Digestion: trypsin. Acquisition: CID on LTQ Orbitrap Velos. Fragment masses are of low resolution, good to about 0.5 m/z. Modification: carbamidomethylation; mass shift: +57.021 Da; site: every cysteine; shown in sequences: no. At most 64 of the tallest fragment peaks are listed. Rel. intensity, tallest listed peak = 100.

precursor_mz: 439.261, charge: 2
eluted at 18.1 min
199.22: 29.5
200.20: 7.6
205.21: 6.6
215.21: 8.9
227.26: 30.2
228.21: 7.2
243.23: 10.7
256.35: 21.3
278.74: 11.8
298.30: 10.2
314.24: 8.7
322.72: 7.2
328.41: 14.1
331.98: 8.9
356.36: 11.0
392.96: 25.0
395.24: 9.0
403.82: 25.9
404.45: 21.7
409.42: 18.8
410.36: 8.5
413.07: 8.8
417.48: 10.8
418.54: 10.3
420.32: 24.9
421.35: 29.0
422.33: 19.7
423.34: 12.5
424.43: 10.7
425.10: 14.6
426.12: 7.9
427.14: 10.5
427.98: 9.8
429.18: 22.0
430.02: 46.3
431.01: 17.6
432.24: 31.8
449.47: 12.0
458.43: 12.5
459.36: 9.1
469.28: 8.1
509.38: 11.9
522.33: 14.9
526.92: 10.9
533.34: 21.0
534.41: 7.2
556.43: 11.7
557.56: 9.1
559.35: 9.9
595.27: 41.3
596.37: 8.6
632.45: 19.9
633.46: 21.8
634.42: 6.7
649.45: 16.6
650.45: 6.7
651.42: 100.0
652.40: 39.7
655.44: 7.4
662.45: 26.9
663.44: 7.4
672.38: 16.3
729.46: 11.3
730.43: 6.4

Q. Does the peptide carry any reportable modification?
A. None to report.

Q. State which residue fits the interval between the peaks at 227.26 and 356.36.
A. Gap of 129.10 observed, consistent with residue mass 129.04 for glutamate (E).

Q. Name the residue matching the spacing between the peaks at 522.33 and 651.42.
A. The observed gap, 129.09, agrees with the residue mass of glutamate (E), 129.04.

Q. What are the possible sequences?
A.
  IIEIYAR: 90%

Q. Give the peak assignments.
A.
ion	m/z
a2	199.22
b2	227.26
b3	356.36
y3	409.42
precursor-H2O²⁺	430.02
b4	469.28
y4	522.33
b5	632.45
y5	651.42
y5 13C	652.40

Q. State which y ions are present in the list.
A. y3, y4 and y5.

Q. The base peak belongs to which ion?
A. The peak at m/z 651.42 comes from y5, that is, the last 5 residues (EIYAR), charge 1+.

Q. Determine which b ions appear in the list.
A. b2, b3, b4 and b5.